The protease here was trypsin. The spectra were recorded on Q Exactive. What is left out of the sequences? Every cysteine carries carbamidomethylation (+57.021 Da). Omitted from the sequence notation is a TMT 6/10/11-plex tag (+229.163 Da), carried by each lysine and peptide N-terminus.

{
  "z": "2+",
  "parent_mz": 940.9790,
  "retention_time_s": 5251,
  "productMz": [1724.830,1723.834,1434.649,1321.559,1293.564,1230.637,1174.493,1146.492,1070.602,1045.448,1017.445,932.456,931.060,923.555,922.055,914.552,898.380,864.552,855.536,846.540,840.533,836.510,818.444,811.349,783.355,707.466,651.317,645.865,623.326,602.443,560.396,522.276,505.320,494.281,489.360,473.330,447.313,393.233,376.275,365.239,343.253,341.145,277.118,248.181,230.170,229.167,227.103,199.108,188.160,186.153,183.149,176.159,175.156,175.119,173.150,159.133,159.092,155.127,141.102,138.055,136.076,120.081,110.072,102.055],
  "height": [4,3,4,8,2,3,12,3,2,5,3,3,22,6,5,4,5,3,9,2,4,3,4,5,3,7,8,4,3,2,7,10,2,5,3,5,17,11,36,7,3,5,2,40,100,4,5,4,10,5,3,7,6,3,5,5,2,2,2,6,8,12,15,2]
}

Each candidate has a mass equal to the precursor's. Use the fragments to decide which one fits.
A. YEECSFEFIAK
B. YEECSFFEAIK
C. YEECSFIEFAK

Final answer: A, YEECSFEFIAK.

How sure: confident, 99%
Matched peaks:
  376.28 y1
  447.31 y2
  560.40 y3
  707.47 y4
  836.51 y5
  1070.60 y7
  1230.64 y8
  393.23 b1
  522.28 b2
  651.32 b3
  811.35 b4
  898.38 b5
  1045.45 b6
  1174.49 b7
  1321.56 b8
  1434.65 b9
  365.24 a1
  494.28 a2
  623.33 a3
  783.36 a4
  1146.49 a7
  1293.56 a8
  932.46 prec-17^2
  102.06 imm(E)
  120.08 imm(F)
  136.08 imm(Y)
  230.17 intact tag